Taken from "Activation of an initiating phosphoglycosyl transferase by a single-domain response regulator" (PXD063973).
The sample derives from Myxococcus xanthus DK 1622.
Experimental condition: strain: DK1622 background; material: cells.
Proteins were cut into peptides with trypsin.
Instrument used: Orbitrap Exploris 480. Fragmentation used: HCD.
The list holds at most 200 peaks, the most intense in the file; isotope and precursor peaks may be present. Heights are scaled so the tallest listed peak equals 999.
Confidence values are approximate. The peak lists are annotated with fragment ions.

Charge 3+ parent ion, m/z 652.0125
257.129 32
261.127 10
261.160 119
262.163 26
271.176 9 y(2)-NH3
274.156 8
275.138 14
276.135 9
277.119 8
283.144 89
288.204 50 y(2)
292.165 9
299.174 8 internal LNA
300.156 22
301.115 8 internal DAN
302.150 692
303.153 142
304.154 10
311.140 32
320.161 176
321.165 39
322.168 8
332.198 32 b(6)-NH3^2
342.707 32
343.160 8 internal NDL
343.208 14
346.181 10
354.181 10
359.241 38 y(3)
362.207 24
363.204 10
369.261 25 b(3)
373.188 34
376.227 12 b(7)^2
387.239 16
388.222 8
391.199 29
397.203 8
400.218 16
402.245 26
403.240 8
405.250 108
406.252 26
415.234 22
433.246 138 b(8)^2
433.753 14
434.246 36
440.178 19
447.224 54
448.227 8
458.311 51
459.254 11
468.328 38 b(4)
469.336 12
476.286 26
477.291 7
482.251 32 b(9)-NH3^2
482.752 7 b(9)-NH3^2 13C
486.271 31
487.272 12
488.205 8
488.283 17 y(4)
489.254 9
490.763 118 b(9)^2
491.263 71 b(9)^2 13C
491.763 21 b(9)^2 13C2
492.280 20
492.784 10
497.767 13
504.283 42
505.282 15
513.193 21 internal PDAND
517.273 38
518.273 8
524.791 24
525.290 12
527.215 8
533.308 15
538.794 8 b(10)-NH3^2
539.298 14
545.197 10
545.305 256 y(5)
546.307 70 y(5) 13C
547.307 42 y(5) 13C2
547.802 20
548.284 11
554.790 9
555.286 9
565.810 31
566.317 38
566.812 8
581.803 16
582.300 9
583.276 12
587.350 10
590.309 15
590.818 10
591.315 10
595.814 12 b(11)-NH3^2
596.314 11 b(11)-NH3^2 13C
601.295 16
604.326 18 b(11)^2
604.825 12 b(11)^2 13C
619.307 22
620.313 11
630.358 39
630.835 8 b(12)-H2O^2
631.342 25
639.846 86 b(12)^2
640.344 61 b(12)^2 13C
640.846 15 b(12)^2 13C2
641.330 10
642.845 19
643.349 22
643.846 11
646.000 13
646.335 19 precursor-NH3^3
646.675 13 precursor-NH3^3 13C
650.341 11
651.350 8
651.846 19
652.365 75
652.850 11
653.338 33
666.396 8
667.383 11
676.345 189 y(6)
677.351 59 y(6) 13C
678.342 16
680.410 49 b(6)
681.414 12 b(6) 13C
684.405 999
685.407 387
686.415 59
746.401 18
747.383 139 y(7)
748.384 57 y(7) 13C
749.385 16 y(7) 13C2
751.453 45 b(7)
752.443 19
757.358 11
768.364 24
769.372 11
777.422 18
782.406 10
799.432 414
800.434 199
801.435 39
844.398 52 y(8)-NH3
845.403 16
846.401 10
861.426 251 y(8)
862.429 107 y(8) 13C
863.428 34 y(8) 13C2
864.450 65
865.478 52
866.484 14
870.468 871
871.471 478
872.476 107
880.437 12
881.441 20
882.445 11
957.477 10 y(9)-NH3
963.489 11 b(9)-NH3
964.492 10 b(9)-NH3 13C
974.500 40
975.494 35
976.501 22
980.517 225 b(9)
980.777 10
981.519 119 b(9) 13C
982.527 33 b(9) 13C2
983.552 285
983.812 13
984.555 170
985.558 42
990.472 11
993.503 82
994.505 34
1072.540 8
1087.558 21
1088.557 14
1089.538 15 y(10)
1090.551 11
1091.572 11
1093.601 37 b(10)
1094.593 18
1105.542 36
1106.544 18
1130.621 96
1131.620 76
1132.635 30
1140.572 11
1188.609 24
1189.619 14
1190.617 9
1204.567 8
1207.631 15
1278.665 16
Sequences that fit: {"VLRVPDANDLNAMGEALR": "99%"}
Modified residues: none
Molecular formula: C82H140N26O27S
Monoisotopic mass: 1953.0102 Da
Precursor mass error: +2.8 ppm
Share of listed intensity explained: 26%
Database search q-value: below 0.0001
Protein match: Transketolase (tkt, Q1CVV7)
Observed mass: 1953.016 Da
Probable co-eluting peptide: ATFIADPEGIIR, charge 2, m/z 651.86; its peaks: b(3) 320.16, y(4) 458.31, b(5) 504.28, y(5) 587.35, b(6) 619.31, y(6) 684.41, y(7) 799.43, b(8) 845.40, y(8) 870.47, y(9) 983.55, y(10) 1130.62